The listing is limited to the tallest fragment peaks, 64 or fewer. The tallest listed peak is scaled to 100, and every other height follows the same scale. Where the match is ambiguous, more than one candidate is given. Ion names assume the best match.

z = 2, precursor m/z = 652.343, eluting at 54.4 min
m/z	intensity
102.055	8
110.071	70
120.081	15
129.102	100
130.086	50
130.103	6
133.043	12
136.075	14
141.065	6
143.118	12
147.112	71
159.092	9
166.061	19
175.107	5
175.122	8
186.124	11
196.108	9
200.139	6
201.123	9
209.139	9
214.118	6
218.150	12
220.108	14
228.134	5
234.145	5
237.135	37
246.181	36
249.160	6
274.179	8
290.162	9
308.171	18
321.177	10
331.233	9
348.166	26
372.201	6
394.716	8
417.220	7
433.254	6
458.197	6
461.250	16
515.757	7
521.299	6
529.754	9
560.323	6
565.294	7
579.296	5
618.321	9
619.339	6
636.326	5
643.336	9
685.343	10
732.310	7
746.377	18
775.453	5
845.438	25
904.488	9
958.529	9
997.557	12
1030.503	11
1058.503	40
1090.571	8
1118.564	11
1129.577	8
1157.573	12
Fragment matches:
147.112,y1+
246.181,y2+
619.339,y5+
775.453,y6+
904.488,y7+
1090.571,y8+
214.118,b2+
685.343,b5+
1058.503,b8+
529.754,b8++
1157.573,b9+
579.296,b9++
129.102,y1-H2O+
130.086,y1-NH3+
196.108,b2-H2O+
186.124,a2+
372.201,a3+
1030.503,a8+
1129.577,a9+
643.336,precursor-H2O++
102.055,imm E
120.081,imm F
159.092,imm W
130.103,y1-H2O+ iso1
First choice: (fo)-GKWERPFEVK
Confidence: tentative
Other contenders: GK(fo)WERPFEVK [doubtful]
Protein match: Alpha-1-antitrypsin (SERPINA1, P01009)

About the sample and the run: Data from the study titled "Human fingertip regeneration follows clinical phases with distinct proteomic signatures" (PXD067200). Species sampled: Homo sapiens. Sample details: material: wound fluid; clinical group: fingertip amputation wound; treatment: silicone finger cap. Digested with trypsin. Analysis was carried out on Q Exactive HF.